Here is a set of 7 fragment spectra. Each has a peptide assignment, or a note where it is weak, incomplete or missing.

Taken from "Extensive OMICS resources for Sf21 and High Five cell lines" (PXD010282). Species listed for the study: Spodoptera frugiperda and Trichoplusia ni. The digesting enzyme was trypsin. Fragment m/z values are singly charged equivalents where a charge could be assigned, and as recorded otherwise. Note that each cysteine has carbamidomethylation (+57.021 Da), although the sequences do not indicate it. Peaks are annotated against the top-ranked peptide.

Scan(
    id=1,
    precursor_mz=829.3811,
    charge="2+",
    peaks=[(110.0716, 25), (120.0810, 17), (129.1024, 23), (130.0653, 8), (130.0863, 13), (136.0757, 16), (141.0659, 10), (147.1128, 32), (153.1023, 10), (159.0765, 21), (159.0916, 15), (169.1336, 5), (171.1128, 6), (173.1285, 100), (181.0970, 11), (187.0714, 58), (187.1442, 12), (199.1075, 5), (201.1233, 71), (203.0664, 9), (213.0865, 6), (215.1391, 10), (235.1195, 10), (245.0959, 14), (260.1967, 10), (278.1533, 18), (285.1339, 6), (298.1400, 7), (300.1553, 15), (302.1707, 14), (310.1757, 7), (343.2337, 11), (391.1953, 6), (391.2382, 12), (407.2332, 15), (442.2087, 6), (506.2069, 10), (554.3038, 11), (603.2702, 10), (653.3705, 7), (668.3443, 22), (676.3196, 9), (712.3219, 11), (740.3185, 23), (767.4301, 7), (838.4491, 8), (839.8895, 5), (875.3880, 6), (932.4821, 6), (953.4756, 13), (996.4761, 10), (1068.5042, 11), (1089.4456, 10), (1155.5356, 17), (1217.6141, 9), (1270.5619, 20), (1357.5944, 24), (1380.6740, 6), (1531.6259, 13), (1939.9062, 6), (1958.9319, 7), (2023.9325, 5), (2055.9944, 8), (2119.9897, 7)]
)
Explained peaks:
* 187.07 = b2
* 147.11 = y1
* 1357.59 = y12
* 129.10 = y1-H2O
* 668.34 = y5
* 159.08 = a2
* 1270.56 = y11
* 278.15 = y2
* 1155.54 = y10
* 136.08 = immonium Y
* 300.16 = b3
* 953.48 = y8
* 130.09 = y1-NH3
* 391.24 = y3
* 1068.50 = y9
* 554.30 = y4
* 838.45 = y7
* 391.20 = NYL internal
Top candidate: GELSDSDDAVNYLMK at M+1 90%
Modified residues: none | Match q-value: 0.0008

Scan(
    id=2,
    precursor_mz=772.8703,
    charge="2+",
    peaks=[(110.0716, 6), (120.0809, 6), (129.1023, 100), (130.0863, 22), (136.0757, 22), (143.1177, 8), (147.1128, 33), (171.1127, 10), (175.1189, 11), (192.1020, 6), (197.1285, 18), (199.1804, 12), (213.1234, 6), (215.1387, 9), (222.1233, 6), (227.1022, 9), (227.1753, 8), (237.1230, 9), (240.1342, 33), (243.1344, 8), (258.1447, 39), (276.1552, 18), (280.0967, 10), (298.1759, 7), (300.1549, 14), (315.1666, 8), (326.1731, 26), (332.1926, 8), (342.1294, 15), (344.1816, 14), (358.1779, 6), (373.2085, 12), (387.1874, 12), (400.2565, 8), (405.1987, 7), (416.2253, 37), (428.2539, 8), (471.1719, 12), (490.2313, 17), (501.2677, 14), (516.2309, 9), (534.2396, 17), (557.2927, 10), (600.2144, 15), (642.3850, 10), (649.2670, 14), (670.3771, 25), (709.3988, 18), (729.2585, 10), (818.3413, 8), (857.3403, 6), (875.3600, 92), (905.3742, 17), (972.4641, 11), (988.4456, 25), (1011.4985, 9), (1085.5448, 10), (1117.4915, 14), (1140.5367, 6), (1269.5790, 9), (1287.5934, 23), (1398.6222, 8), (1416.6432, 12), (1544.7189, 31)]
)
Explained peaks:
* 129.10 = y1-H2O
* 875.36 = y7
* 258.14 = b2
* 147.11 = y1
* 240.13 = b2-H2O
* 988.45 = y8
* 670.38 = b6
* 1287.59 = y11
* 130.09 = y1-NH3
* 276.16 = y2
* 534.24 = y4
* 600.21 = PEDEE internal
* 342.13 = PED internal
* 649.27 = y5
* 1117.49 = y9
* 300.15 = EGL internal
* 471.17 = PEDE internal
* 387.19 = y3-H2O
* 1416.64 = y12
* 171.11 = GL internal
* 729.26 = PEDEEE internal
* 557.29 = b5
* 642.39 = a6
* 1269.58 = b11
* 516.23 = y4-H2O
* 215.14 = LE-CO internal
* 227.10 = PE internal
* 1011.50 = b9
* 143.12 = GL-CO internal
* 315.17 = b3
* 1398.62 = b12
* 428.25 = b4
* 243.13 = LE internal
* 400.26 = a4
* 405.20 = y3
* 1140.54 = b10
Top candidate: KEGLELPEDEEEK 99%
Modified residues: none | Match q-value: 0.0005

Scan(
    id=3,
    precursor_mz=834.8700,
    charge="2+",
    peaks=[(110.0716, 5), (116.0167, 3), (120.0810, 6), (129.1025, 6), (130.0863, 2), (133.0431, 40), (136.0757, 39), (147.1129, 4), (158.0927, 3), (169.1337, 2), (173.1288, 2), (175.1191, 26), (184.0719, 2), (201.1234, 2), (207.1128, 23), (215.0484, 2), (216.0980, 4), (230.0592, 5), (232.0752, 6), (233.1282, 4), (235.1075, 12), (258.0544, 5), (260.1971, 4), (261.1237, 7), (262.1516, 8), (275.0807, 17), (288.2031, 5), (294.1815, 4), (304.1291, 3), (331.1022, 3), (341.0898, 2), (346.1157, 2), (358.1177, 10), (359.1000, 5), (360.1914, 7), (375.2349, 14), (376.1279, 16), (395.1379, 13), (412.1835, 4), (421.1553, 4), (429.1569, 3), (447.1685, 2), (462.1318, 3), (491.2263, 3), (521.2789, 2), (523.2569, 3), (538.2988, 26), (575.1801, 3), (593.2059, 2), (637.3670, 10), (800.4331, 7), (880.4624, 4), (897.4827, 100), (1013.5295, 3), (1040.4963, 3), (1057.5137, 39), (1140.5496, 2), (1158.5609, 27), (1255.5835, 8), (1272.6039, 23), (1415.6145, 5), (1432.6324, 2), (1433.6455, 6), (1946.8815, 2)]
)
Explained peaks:
* 897.48 = y7
* 133.04 = immonium C(cam)
* 136.08 = immonium Y
* 1057.51 = y8
* 1158.56 = y9
* 538.30 = y4
* 175.12 = y1
* 1272.60 = y10
* 207.11 = a2
* 275.08 = CN internal
* 376.13 = CNT internal
* 375.23 = y3
* 395.14 = b3
* 235.11 = b2
* 637.37 = y5
* 358.12 = CNT-H2O internal
* 1255.58 = y10-NH3
* 261.12 = PY internal
* 360.19 = PYV internal
* 800.43 = y6
* 1433.65 = y11 iso1
* 232.08 = AC internal
* 288.20 = y2
* 1415.61 = y11-NH3
* 216.10 = NT internal
* 880.46 = y7-NH3
* 421.16 = CPY internal
* 233.13 = PY-CO internal
* 1040.50 = y8-NH3
* 523.26 = PYVY internal
* 158.09 = y1-NH3
* 1140.55 = y9-H2O
* 346.12 = ACN internal
* 1432.63 = y11
* 173.13 = SI-CO internal
* 593.21 = b5-NH3
* 201.12 = SI internal
* 447.17 = ACNT internal
Top candidate: YACNTCPYVYSIR at M+2 90%
Modified residues: only the fixed ones | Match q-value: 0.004

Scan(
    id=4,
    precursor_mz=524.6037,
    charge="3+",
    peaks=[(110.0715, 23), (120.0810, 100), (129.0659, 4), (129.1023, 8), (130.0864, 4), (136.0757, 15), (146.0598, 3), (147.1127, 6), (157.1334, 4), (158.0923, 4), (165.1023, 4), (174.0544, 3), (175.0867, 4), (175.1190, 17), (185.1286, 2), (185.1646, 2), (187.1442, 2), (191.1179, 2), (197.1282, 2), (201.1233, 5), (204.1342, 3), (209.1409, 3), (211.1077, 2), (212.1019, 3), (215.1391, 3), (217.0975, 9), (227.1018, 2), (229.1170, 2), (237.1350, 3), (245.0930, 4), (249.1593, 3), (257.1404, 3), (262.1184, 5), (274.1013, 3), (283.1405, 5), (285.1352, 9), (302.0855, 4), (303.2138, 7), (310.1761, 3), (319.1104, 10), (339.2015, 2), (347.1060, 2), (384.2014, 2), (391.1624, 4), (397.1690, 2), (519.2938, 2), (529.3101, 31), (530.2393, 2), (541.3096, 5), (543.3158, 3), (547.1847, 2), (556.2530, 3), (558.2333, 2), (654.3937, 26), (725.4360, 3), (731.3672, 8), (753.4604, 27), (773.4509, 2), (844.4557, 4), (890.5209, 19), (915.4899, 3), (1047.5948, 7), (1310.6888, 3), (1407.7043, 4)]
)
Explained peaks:
* 120.08 = immonium F
* 753.46 = y7
* 654.39 = y6
* 110.07 = immonium H
* 890.52 = y8
* 175.12 = y1
* 285.14 = FH internal
* 541.31 = y5
* 262.12 = b2
* 245.09 = b2-NH3
* 1407.70 = y13-NH3
* 158.09 = y1-NH3
* 310.18 = VIN(-17.03) internal
* 209.14 = HV-CO internal
* 237.14 = HV internal
* 274.10 = TGD internal
* 257.14 = FH-CO internal
* 1310.69 = y12
* 211.11 = IN(-17.03) internal
* 384.20 = FHV internal
* 519.29 = y9 2+
Top candidate: FNTGDFHVIN(-17.03)GVLR 70% / other 30%

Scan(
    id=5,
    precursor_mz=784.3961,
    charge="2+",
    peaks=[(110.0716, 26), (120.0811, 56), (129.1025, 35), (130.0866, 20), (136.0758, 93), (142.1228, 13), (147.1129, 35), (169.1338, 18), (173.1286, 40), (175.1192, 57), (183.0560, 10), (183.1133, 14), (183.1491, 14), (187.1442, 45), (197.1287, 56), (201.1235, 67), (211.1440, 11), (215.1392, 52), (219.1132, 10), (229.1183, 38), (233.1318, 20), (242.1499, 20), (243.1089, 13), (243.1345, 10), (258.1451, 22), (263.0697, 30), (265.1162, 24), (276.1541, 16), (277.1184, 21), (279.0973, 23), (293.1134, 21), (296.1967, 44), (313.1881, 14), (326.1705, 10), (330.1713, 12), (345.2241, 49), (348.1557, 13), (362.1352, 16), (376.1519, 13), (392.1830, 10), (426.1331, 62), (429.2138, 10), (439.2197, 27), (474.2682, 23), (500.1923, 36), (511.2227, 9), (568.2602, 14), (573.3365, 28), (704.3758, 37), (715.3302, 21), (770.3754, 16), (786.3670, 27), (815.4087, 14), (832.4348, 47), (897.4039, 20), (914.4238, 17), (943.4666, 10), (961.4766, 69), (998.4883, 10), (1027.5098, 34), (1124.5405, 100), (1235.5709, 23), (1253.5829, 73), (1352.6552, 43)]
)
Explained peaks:
* 1124.54 = y9
* 136.08 = immonium Y
* 1253.58 = y10
* 961.48 = y8
* 201.12 = TV internal
* 175.12 = y1
* 197.13 = b2-H2O
* 215.14 = b2
* 345.22 = y3
* 832.43 = y7
* 187.14 = a2
* 296.20 = b3-H2O
* 1352.66 = y11
* 173.13 = TV-CO internal
* 229.12 = VE internal
* 704.38 = y6
* 573.34 = y5
* 265.12 = EY-CO internal
* 1235.57 = y10-H2O
* 474.27 = y4
* 293.11 = EY internal
* 183.11 = TV-H2O internal
* 815.41 = y7-NH3
* 943.47 = y8-H2O
* 392.18 = VEY internal
Top candidate: LTVEYEQMVEGLR at M+1 99%
Modified residues: none | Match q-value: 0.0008

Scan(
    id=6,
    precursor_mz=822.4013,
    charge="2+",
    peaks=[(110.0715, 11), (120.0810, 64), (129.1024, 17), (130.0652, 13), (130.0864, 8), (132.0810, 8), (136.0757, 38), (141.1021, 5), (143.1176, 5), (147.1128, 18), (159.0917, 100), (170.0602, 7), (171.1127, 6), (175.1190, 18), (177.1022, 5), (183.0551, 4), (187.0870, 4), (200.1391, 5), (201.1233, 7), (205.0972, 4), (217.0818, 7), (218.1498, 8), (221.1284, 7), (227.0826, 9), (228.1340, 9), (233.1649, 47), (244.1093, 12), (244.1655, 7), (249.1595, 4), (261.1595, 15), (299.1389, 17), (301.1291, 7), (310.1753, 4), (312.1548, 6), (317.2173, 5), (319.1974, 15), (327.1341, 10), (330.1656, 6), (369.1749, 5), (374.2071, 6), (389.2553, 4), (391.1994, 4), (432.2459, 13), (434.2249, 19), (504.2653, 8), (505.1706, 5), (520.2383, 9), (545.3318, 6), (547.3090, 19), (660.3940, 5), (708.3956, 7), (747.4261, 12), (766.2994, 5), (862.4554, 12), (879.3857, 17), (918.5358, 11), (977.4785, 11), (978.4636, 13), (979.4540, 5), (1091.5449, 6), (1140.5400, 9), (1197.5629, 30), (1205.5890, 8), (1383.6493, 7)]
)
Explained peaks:
* 159.09 = immonium W
* 120.08 = immonium F
* 233.16 = a2
* 136.08 = immonium Y
* 1197.56 = y11
* 547.31 = y5
* 434.22 = y4
* 147.11 = y1
* 129.10 = y1-H2O
* 261.16 = b2
* 319.20 = y3
* 747.43 = y7
* 244.11 = WG internal
* 862.46 = y8
* 977.48 = y9
* 1140.54 = y10
* 130.09 = y1-NH3
* 218.15 = y2
* 504.27 = b4
* 1383.65 = y12
* 201.12 = y2-NH3
* 217.08 = DT internal
* 312.15 = IDT-H2O internal
* 330.17 = IDT internal
* 200.14 = y2-H2O
* 660.39 = y6
Top candidate: FLWGYDDSIIDTAK 99%
Modified residues: none | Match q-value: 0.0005

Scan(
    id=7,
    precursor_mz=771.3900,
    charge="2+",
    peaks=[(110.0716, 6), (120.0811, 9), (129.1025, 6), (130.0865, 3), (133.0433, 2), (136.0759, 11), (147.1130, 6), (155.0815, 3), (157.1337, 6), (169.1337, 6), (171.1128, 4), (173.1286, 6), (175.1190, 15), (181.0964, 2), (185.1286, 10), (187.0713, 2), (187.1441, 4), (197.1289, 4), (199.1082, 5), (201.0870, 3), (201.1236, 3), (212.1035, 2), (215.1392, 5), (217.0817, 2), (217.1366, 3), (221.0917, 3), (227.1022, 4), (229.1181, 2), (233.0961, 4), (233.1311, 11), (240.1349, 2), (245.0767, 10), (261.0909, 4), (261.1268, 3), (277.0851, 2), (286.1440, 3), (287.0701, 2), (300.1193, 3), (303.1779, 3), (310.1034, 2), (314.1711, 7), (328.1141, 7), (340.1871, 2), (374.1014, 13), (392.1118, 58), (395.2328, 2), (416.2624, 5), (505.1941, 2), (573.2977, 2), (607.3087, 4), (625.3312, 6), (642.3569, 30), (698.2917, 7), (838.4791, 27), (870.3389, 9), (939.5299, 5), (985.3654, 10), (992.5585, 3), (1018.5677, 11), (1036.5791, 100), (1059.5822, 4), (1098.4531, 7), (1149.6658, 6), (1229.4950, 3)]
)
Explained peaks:
* 1036.58 = y9
* 392.11 = b3
* 642.36 = y5
* 838.48 = y7
* 175.12 = y1
* 374.10 = b3-H2O
* 1018.57 = y9-H2O
* 233.13 = M(+15.99)L-CO internal
* 245.08 = b2
* 328.11 = b3-CH4SO
* 1149.67 = y10
* 625.33 = y5-NH3
* 169.13 = PV-CO internal
* 416.26 = y3
* 939.53 = y8
* 199.11 = PT internal
* 197.13 = PV internal
* 171.11 = PT-CO internal
* 227.10 = PE internal
* 303.18 = y2
* 261.13 = M(+15.99)L internal
* 340.19 = PEI internal
* 277.09 = EM(+15.99) internal
* 181.10 = PT-H2O internal
* 505.19 = b4
* 217.08 = a2
Top candidate: DEM(+15.99)LPTPVPEIQR at M+1 99%
Modified residues: oxidation on M3 | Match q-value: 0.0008